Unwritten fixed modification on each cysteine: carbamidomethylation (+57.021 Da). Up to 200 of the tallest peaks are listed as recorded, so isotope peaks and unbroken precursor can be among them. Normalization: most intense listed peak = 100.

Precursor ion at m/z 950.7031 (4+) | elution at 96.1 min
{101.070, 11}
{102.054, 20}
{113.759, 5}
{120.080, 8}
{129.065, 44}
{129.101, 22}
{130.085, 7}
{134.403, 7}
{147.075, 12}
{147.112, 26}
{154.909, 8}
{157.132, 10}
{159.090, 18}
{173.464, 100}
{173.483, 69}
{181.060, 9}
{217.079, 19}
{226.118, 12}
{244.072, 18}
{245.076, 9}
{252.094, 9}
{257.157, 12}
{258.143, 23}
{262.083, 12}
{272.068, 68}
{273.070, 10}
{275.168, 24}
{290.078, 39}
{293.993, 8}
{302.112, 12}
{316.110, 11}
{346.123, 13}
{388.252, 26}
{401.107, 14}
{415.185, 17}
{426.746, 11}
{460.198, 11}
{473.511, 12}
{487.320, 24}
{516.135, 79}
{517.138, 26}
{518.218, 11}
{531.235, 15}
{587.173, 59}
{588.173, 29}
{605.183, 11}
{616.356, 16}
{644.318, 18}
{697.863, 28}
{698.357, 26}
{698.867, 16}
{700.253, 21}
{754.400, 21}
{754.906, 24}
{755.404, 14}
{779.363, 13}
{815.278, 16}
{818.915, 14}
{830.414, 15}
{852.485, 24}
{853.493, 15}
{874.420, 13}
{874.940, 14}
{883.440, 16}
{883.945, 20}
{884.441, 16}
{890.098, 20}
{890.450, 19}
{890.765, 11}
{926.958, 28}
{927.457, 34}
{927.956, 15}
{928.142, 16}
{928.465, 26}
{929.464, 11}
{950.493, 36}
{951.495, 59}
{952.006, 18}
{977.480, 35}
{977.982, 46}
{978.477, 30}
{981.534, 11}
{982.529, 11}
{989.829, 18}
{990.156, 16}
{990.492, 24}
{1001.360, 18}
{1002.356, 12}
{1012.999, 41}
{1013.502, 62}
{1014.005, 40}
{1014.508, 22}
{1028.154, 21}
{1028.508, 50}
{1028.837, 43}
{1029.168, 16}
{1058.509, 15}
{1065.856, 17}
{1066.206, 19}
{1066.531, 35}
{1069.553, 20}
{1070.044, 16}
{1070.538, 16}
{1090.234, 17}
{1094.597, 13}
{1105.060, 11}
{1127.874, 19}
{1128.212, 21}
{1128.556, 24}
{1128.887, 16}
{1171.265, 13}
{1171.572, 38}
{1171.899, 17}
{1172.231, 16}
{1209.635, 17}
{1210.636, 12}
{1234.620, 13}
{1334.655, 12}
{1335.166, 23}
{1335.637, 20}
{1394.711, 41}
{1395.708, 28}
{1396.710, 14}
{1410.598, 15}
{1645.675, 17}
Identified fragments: 147.112 is y1 +K, 275.168 is y2 +Q, 388.252 is y3 +L, 487.320 is y4 +V, 616.356 is y5 +E, 852.485 is y7 +HV, 426.746 is y7 2+, 981.534 is y8 +E, 1094.597 is y9 +L, 1209.635 is y10 +D, 1394.711 is y12 +GQ, 697.863 is y12 2+, 754.400 is y13 2+ +L, 818.915 is y14 2+ +E, 883.440 is y15 2+ +E, 926.958 is y16 2+ +S, 977.480 is y17 2+ +T, 1012.999 is y18 2+ +A, 1069.553 is y19 2+ +I, 1105.060 is y20 2+ +A, 1334.655 is y24 2+, 890.098 is y24 3+, 989.829 is y26 3+ +WI, 1028.154 is y27 3+ +D, 1065.856 is y28 3+ +L, 1127.874 is y30 3+ +DA, 290.078 is b2 +EC, 605.183 is b5 +EDA, 129.101 is y1-H2O, 130.085 is y1-NH3, 257.157 is y2-H2O, 258.143 is y2-NH3, 874.940 is y15-NH3 2+, 272.068 is b2-H2O, 401.107 is b3-H2O, 516.135 is b4-H2O, 587.173 is b5-H2O, 700.253 is b6-H2O, 815.278 is b7-H2O, 1001.360 is b8-H2O, 1645.675 is b14-NH3, 102.054 is a1, 262.083 is a2, 217.079 is int SE, 245.076 is int ED, 302.112 is int DW, 316.110 is int EDA, 346.123 is int SEE, 460.198 is int SDKE, 101.070 is immonium Q, 159.090 is immonium W, 273.070 is b2-H2O M+1, 517.138 is b4-H2O M+1, 588.173 is b5-H2O M+1, 754.906 is y13 2+ M+1, 755.404 is y13 2+ M+2, 853.493 is y7 M+1, 883.945 is y15 2+ M+1, 884.441 is y15 2+ M+2, 927.457 is y16 2+ M+1, 927.956 is y16 2+ M+2, 928.465 is y16 2+ M+3, 977.982 is y17 2+ M+1, 978.477 is y17 2+ M+2, 990.156 is y26 3+ M+1, 990.492 is y26 3+ M+2, 1002.356 is b8-H2O M+1, 1013.502 is y18 2+ M+1, 1014.005 is y18 2+ M+2, 1014.508 is y18 2+ M+3, 1128.212 is y30 3+ M+1, 1128.556 is y30 3+ M+2, 1128.887 is y30 3+ M+3, 1210.636 is y10 M+1, 1335.166 is y24 2+ M+1, 1395.708 is y12 M+1, 1396.710 is y12 M+2
What it could be:
  ECEDALDWISDKEAIATSEELGQDLEHVEVLQK	near certain, 99%
Formula: C162H255N41O62S
Monoisotopic mass: 3798.7782 Da
Intensity explained: 63%
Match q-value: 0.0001

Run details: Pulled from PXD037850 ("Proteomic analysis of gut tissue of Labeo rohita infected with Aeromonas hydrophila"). Sample from Labeo rohita. Sample conditions: material: intestine tissue; treatment: vehicle (PBS injection); time: 48 hours post infection. Proteolytic enzyme: trypsin. Run on Orbitrap Fusion, fragmented with HCD.